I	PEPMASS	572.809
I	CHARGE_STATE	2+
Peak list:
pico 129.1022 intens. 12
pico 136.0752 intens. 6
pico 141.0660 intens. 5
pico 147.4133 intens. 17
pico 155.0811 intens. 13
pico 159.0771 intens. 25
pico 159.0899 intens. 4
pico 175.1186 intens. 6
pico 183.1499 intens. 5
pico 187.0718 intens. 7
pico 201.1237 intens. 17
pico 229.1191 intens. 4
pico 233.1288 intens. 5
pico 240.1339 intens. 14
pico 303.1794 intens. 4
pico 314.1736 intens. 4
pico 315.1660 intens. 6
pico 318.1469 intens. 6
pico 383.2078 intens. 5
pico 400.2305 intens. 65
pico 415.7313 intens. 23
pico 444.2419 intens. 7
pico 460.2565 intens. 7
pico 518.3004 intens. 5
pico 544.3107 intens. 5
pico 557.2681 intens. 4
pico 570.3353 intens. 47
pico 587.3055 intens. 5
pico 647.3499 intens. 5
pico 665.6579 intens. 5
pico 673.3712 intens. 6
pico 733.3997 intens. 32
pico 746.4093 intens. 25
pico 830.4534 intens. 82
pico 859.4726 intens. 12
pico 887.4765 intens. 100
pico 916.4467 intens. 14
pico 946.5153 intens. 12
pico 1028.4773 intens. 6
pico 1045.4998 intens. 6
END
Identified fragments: imm(Y) = 136.0752, int(GP) = 155.0811, y1 = 175.1186, int(SI) = 201.1237, b3-H2O = 240.1339, y3 = 303.1794, b4 = 315.1660, int(GPY) = 318.1469, y4-NH3 = 383.2078, y4 = 400.2305, y8++ = 415.7313, y9++ = 444.2419, b6-H2O = 557.2681, y6 = 570.3353, y7 = 733.3997, y8 = 830.4534, y9 = 887.4765
Candidates, best first:
1) GSIGPYGIPGAR - 0.99
Mods: none
Elemental formula: C51H81N15O15
Intensity explained: 68%
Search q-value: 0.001
From protein: Collagen alpha-1(IV) chain (LOC113501211, A0A7E5WD26)
Location: 793-804
Neutral mass: 1143.603 Da
Order not shown by the fragments: G1-I3, G7-I8, G10-A11

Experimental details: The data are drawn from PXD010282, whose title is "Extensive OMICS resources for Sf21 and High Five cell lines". The study's record names Spodoptera frugiperda and Trichoplusia ni. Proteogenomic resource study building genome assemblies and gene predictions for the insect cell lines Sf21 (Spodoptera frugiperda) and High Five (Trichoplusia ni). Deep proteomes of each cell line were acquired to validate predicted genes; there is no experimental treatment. Sample details: strain: High Five; material: cells; extract: tryptic peptides, high pH reversed-phase prefractionated; method: MaxQuant Andromeda peak list, HCD FTMS. Peptides were produced with trypsin as the protease. Fragment m/z values are singly charged equivalents where a charge could be assigned, and as recorded otherwise.